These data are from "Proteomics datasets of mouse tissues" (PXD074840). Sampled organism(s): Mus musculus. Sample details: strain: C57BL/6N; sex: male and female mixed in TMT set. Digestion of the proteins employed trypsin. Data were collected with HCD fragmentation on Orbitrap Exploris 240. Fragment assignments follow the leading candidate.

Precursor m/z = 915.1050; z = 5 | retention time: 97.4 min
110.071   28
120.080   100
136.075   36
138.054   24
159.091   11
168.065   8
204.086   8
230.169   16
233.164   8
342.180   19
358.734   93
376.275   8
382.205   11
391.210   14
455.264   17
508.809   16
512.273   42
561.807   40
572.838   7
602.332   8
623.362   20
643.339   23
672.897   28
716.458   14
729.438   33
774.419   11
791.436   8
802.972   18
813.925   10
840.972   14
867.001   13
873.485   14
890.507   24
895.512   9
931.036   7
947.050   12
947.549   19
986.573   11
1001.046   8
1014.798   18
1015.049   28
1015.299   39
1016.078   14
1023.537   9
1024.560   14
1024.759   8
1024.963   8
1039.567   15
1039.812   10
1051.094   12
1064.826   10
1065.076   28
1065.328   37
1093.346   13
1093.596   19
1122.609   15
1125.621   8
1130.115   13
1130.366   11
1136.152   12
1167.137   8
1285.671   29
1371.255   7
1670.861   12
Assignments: 1125.621 is y16²⁺; 895.512 is y20³⁺; 1371.255 is y21²⁺ +G; 774.419 is b5; 873.485 is b6 +V; 986.573 is b7 +L; 110.071 is immonium H; 120.080 is immonium F; 230.169 is intact tag
Ranked matches:
1) (+229.16)-LSDQTVLFQGAGEAALGIAHLVVMAMEK(+229.16)EGLSK(+229.16)ENAR (confidence 0.60)